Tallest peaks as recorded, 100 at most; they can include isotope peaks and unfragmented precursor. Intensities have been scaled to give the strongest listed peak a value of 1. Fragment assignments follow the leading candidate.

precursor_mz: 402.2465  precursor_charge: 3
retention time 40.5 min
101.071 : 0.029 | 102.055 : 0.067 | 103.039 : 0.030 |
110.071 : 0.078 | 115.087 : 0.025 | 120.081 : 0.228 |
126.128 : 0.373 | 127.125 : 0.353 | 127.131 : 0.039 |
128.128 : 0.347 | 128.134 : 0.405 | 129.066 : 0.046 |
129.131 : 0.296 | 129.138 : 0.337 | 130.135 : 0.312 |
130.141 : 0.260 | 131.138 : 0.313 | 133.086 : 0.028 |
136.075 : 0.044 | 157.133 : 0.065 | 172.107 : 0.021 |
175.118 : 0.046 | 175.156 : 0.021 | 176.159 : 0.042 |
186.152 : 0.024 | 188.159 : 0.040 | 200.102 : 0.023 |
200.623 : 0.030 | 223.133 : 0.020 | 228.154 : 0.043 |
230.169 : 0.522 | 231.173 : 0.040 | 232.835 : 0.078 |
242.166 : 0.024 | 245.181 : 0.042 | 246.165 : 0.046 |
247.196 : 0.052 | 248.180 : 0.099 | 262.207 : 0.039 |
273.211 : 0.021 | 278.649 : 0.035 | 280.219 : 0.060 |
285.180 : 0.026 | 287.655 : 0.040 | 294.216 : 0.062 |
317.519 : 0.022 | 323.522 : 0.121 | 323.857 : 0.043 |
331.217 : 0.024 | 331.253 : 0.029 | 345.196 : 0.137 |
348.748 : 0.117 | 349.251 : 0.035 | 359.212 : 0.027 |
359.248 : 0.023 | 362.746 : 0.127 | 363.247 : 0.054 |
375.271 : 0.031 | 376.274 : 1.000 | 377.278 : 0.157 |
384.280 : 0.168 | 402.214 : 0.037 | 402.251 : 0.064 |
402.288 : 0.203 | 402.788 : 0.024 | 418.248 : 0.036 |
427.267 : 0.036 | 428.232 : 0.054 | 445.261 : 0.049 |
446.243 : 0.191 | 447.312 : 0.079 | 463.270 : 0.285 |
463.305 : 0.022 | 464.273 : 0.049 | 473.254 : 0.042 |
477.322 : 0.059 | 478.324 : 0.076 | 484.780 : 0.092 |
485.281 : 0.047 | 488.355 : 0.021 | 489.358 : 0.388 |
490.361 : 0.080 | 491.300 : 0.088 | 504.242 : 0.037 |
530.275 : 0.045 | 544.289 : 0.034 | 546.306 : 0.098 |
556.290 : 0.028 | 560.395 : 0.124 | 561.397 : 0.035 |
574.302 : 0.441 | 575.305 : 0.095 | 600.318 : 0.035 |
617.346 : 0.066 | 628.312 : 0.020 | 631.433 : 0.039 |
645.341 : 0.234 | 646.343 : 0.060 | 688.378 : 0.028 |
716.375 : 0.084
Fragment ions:
imm Q: 101.071
tag reporter: 126.128
tag reporter: 127.125
tag reporter: 127.131
tag reporter: 128.128
tag reporter: 128.134
tag reporter: 129.131
tag reporter: 129.138
tag reporter: 130.135
tag reporter: 130.141
tag reporter: 131.138
internal QA-CO: 172.107
internal QA: 200.102
cleaved tag: 230.169
cleaved tag 13C: 231.173
y2^2+: 245.181
b1: 345.196
y1-NH3: 359.248
y1: 376.274
y1 13C: 377.278
a2: 418.248
b2-H2O: 428.232
b2: 446.243
y2: 489.358
y2 13C: 490.361
a3: 546.306
b3-H2O: 556.290
y3: 560.395
y3 13C: 561.397
b3: 574.302
b3 13C: 575.305
a4: 617.346
b4-NH3: 628.312
y4: 631.433
b4: 645.341
b4 13C: 646.343
a5: 688.378
b5: 716.375
Interpretation: (tmt)-DTQAAIK(tmt) - 0.99
Modified residues: a TMT 6/10/11-plex tag on the N-terminus and a TMT 6/10/11-plex tag on K7 | Molecular formula: C47[13C]8H95N11[15N]2O16 | Calculated mass: 1203.7229 Da | Precursor mass error: -4.3 ppm | Matched intensity: 66% | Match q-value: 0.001

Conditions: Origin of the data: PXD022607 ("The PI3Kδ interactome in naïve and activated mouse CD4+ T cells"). Sample species: Mus musculus. Experimental condition: material: CD4+ T cell blasts; extract: streptavidin affinity purification; mixed: p110δ-AviTag vs control pull-down, unstimulated vs TCR-stimulated. enzyme=trypsin. Instrument = Q Exactive Plus; fragmentation = HCD.